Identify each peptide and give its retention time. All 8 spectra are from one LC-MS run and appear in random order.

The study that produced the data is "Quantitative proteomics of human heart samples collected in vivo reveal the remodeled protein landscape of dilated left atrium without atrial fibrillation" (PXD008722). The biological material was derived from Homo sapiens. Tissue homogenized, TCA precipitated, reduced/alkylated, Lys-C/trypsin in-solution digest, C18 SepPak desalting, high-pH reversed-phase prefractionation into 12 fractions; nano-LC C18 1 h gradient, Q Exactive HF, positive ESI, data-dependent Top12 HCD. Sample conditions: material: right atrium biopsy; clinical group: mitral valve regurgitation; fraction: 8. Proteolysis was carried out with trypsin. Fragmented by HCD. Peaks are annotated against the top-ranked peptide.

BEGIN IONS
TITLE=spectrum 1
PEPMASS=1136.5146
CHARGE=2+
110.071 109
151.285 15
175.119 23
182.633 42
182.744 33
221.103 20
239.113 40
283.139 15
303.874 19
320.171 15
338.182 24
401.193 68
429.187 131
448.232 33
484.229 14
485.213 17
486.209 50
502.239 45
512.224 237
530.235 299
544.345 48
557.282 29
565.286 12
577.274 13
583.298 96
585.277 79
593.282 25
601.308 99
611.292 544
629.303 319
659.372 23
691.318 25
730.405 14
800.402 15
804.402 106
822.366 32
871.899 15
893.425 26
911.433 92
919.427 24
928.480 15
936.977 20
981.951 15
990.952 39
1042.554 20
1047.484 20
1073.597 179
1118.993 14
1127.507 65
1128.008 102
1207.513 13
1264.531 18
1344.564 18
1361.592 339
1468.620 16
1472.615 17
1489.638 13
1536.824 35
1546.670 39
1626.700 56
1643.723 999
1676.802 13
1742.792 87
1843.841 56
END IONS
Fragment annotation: 175.119 is y1 +R | 448.232 is y3 +C(cam)L | 577.274 is y4 +E | 691.318 is y5 +N | 804.402 is y6 +I | 919.427 is y7 +D | 1047.484 is y8 +Q | 1207.513 is y9 +C(cam) | 1264.531 is y10 +G | 1361.592 is y11 +P | 1489.638 is y12 +Q | 1546.670 is y13 +G | 1643.723 is y14 +P | 822.366 is y14^2+ | 1742.792 is y15 +V | 871.899 is y15^2+ | 1843.841 is y16 +T | 990.952 is y17^2+ +H | 429.187 is b4 | 530.235 is b5 +T | 629.303 is b6 +V | 911.433 is b9 +PGQ | 1468.620 is b14 | 1344.564 is y11-17 | 1472.615 is y12-17 | 1626.700 is y14-17 | 981.951 is y17-18^2+ | 512.224 is b5-18 | 611.292 is b6-18 | 893.425 is b9-18 | 401.193 is a4 | 502.239 is a5 | 601.308 is a6 | 1127.507 is precursor-18^2+ | 1128.008 is precursor-17^2+ | 221.103 is internal-HT-18 | 239.113 is internal-HT | 283.139 is internal-PGQ | 320.171 is internal-HTV-18 | 338.182 is internal-HTV | 110.071 is imm(H)
Candidate peptides:
1) SGFHTVPGQPGC(cam)QDINEC(cam)LR | 99%
Retention time: 32.2 min

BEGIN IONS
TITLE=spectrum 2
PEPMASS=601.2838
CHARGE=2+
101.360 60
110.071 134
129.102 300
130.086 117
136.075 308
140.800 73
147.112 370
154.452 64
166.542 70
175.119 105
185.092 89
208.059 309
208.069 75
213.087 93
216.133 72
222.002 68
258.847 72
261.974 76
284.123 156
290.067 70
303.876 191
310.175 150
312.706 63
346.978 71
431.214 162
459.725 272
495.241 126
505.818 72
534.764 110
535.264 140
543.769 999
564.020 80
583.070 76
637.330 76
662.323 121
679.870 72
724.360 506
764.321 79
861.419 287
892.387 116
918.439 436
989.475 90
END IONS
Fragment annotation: 147.112 is y1 +K | 310.175 is y2 +Y | 637.330 is y6 | 724.360 is y7 +S | 861.419 is y8 +H | 431.214 is y8^2+ | 918.439 is y9 +G | 459.725 is y9^2+ | 989.475 is y10 +A | 495.241 is y10^2+ | 543.769 is y11^2+ +P | 213.087 is b2 +DP | 284.123 is b3 +A | 764.321 is b8 | 892.387 is b10 +GA | 129.102 is y1-18 | 130.086 is y1-17 | 534.764 is y11-18^2+ | 185.092 is a2 | 110.071 is imm(H) | 136.075 is imm(Y) | 535.264 is y11-18^2+ 13C
Candidate peptides:
1) DPAGHSQAGAYK | 99%
Retention time: 6.8 min

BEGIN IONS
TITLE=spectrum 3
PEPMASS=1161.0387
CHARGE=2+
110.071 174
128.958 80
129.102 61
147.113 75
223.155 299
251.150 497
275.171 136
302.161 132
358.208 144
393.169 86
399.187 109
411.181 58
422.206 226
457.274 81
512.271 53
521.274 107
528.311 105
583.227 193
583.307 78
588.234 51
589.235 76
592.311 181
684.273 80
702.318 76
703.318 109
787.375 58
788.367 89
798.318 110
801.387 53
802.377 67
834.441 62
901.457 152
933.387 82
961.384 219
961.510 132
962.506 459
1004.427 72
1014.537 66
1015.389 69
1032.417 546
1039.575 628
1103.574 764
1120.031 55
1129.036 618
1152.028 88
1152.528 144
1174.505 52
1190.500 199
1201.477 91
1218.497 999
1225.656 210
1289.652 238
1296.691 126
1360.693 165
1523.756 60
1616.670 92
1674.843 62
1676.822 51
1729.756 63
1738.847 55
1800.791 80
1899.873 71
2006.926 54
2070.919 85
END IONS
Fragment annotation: 147.113 is y1 +K | 275.171 is y3 +GA | 422.206 is y4 +M(ox) | 521.274 is y5 +V | 592.311 is y6 +A | 834.441 is y8 +EI | 1103.574 is y11 +PTA | 1289.652 is y12 +W | 1360.693 is y13 +A | 1523.756 is y14 +Y | 1738.847 is y16 +TN | 2070.919 is y19 +C(cam)GD | 251.150 is b2 +HL | 411.181 is b3 +C(cam) | 583.227 is b5 +GD | 684.273 is b6 +T | 798.318 is b7 +N | 961.384 is b8 +Y | 1032.417 is b9 +A | 1218.497 is b10 +W | 1616.670 is b14 | 1729.756 is b15 +I | 1800.791 is b16 +A | 1899.873 is b17 +V | 129.102 is y1-18 | 358.208 is y4-64 | 457.274 is y5-64 | 528.311 is y6-64 | 1039.575 is y11-64 | 1225.656 is y12-64 | 1296.691 is y13-64 | 1674.843 is y16-64 | 2006.926 is y19-64 | 393.169 is b3-18 | 1015.389 is b9-17 | 1201.477 is b10-17 | 223.155 is a2 | 933.387 is a8 | 1004.427 is a9 | 1190.500 is a10 | 1129.036 is precursor-64^2+ | 1152.028 is precursor-18^2+ | 1152.528 is precursor-17^2+ | 399.187 is internal-PTAE | 512.271 is internal-PTAEI | 583.307 is internal-PTAEIA | 110.071 is imm(H)
Candidate peptides:
1) HLC(cam)GDTNYAWPTAEIAVM(ox)GAK | 99%
Retention time: 45.3 min

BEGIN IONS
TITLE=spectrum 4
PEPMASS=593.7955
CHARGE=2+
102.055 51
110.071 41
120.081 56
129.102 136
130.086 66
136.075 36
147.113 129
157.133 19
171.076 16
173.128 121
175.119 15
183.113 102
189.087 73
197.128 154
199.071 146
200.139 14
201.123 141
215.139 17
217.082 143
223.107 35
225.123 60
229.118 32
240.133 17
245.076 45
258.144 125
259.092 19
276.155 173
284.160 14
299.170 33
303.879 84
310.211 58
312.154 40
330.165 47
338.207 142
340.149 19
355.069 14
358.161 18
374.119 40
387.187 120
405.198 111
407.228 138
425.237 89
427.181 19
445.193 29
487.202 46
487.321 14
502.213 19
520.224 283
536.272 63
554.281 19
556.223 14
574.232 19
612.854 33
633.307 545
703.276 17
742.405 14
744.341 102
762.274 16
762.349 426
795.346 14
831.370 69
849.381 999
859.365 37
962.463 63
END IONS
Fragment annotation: 147.113 is y1 +K | 276.155 is y2 +E | 405.198 is y3 +E | 520.224 is y4 +D | 633.307 is y5 +L | 762.349 is y6 +E | 849.381 is y7 +S | 962.463 is y8 +L | 225.123 is b2 +(pyro)-QL | 338.207 is b3 +L | 425.237 is b4 +S | 554.281 is b5 +E | 129.102 is y1-18 | 130.086 is y1-17 | 258.144 is y2-18 | 387.187 is y3-18 | 502.213 is y4-18 | 744.341 is y6-18 | 831.370 is y7-18 | 407.228 is b4-18 | 536.272 is b5-18 | 197.128 is a2 | 310.211 is a3 | 173.128 is internal-LS-28 | 183.113 is internal-LS-18 | 189.087 is internal-SE-28 | 199.071 is internal-SE-18 | 201.123 is internal-LS | 217.082 is internal-SE | 229.118 is internal-LD | 245.076 is internal-DE | 259.092 is internal-EE | 312.154 is internal-LSE-18 | 330.165 is internal-LSE | 340.149 is internal-ELD-18 | 358.161 is internal-ELD | 374.119 is internal-DEE | 445.193 is internal-SELD | 487.202 is internal-ELDE | 102.055 is imm(E)
Candidate peptides:
1) (pyro)-QLLSELDEEK | 99%
Retention time: 51.0 min

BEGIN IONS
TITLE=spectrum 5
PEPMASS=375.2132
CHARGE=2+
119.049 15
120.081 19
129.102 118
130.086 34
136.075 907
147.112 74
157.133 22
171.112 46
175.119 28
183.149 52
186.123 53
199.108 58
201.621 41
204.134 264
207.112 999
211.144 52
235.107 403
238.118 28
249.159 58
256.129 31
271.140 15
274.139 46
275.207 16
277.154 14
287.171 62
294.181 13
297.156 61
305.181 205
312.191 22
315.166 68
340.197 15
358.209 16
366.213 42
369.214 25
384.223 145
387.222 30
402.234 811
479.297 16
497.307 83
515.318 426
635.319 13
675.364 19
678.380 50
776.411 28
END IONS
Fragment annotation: 147.112 is y1 +K | 204.134 is y2 +G | 305.181 is y3 +T | 402.234 is y4 +P | 201.621 is y4^2+ | 515.318 is y5 +L | 678.380 is y6 +Y | 235.107 is b2 +AY | 129.102 is y1-18 | 130.086 is y1-17 | 186.123 is y2-18 | 287.171 is y3-18 | 384.223 is y4-18 | 497.307 is y5-18 | 249.159 is y5-18^2+ | 207.112 is a2 | 171.112 is internal-PT-28 | 183.149 is internal-LP-28 | 199.108 is internal-PT | 211.144 is internal-LP | 238.118 is internal-PTG-18 | 256.129 is internal-PTG | 277.154 is internal-YL | 294.181 is internal-LPT-18 | 312.191 is internal-LPT | 369.214 is internal-LPTG | 136.075 is imm(Y)
Candidate peptides:
1) AYLPTGK | 99%
Retention time: 16.2 min

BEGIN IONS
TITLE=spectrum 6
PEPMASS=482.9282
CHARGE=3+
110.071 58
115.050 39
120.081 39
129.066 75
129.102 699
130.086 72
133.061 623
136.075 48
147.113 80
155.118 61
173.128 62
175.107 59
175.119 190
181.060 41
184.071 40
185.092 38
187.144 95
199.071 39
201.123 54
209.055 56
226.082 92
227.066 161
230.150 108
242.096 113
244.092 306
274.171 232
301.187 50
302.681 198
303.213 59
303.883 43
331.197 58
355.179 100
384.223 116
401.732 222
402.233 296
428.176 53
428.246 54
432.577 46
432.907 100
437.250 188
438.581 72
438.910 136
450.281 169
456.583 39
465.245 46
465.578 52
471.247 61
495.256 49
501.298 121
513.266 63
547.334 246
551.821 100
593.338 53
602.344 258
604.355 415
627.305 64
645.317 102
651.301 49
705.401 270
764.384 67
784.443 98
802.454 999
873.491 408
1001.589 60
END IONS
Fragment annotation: 175.119 is y1 +R | 303.213 is y2 +K | 450.281 is y3 +F | 547.334 is y4 +P | 274.171 is y4^2+ | 604.355 is y5 +G | 302.681 is y5^2+ | 705.401 is y6 +T | 802.454 is y7 +P | 401.732 is y7^2+ | 873.491 is y8 +A | 437.250 is y8^2+ | 1001.589 is y9 +K | 501.298 is y9^2+ | 551.821 is y10^2+ +T | 602.344 is y11^2+ +T | 244.092 is b2 +DQ | 645.317 is b6 | 784.443 is y7-18 | 428.246 is y8-18^2+ | 593.338 is y11-18^2+ | 226.082 is b2-18 | 227.066 is b2-17 | 428.176 is b4-18 | 627.305 is b6-18 | 230.150 is internal-TK | 301.187 is internal-TKA | 331.197 is internal-TTK | 402.233 is internal-TTKA | 120.081 is imm(F)
Candidate peptides:
1) DQTTKAPTGPFKR | 99%
Retention time: 13.2 min

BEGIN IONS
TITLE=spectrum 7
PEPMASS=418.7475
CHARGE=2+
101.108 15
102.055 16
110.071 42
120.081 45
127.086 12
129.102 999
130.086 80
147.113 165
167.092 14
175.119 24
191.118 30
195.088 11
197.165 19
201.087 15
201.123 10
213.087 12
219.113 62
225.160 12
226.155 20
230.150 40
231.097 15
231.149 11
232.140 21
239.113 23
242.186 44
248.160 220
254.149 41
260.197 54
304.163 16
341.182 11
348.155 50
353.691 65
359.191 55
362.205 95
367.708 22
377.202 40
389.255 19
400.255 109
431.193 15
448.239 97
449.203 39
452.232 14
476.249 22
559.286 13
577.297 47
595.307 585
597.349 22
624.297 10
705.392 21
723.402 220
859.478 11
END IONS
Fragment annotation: 147.113 is y1 +K | 248.160 is y2 +T | 377.202 is y3 +E | 448.239 is y4 +A | 595.307 is y5 +F | 723.402 is y6 +K | 362.205 is y6^2+ | 242.186 is b2 +IK | 389.255 is b3 +F | 129.102 is y1-18 | 130.086 is y1-17 | 230.150 is y2-18 | 359.191 is y3-18 | 577.297 is y5-18 | 705.392 is y6-18 | 353.691 is y6-17^2+ | 225.160 is b2-17 | 191.118 is internal-FA-28 | 201.087 is internal-AE | 213.087 is internal-ET-18 | 219.113 is internal-FA | 231.097 is internal-ET | 348.155 is internal-FAE | 449.203 is internal-FAET | 476.249 is internal-KFAE | 101.108 is imm(K) | 102.055 is imm(E) | 120.081 is imm(F)
Candidate peptides:
1) IKFAETK | 99%
Retention time: 11.4 min

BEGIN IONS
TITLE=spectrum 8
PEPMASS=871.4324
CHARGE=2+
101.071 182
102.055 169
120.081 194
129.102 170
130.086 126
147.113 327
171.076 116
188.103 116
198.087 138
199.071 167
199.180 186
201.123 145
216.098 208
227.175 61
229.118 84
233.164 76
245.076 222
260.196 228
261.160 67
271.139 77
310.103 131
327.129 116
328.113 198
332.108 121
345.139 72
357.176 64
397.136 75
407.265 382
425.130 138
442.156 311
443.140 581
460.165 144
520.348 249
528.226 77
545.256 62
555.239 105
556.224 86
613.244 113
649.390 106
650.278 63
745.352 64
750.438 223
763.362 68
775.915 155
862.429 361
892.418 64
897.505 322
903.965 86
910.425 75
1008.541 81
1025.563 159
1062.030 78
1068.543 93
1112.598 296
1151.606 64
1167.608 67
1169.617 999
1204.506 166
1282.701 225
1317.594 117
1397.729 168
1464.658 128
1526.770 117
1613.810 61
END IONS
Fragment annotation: 147.113 is y1 +K | 260.196 is y2 +I | 407.265 is y3 +F | 520.348 is y4 +I | 649.390 is y5 +E | 750.438 is y6 +T | 897.505 is y7 +F | 1025.563 is y8 +Q | 1112.598 is y9 +S | 1169.617 is y10 +G | 1282.701 is y11 +L | 1397.729 is y12 +D | 1526.770 is y13 +E | 1613.810 is y14 +S | 216.098 is b2 +QS | 345.139 is b3 +E | 460.165 is b4 +D | 129.102 is y1-18 | 130.086 is y1-17 | 1008.541 is y8-17 | 1151.606 is y10-18 | 198.087 is b2-18 | 199.071 is b2-17 | 327.129 is b3-18 | 328.113 is b3-17 | 442.156 is b4-18 | 443.140 is b4-17 | 555.239 is b5-18 | 556.224 is b5-17 | 613.244 is b6-17 | 1204.506 is b11-18 | 1317.594 is b12-18 | 1464.658 is b13-18 | 101.071 is a1 | 188.103 is a2 | 862.429 is precursor-18^2+ | 201.123 is internal-DL-28 | 229.118 is internal-DL | 233.164 is internal-IF-28 | 245.076 is internal-ED | 261.160 is internal-IF | 332.108 is internal-SED | 102.055 is imm(E) | 120.081 is imm(F)
Candidate peptides:
1) QSEDLGSQFTEIFIK | 99%
Retention time: 54.6 min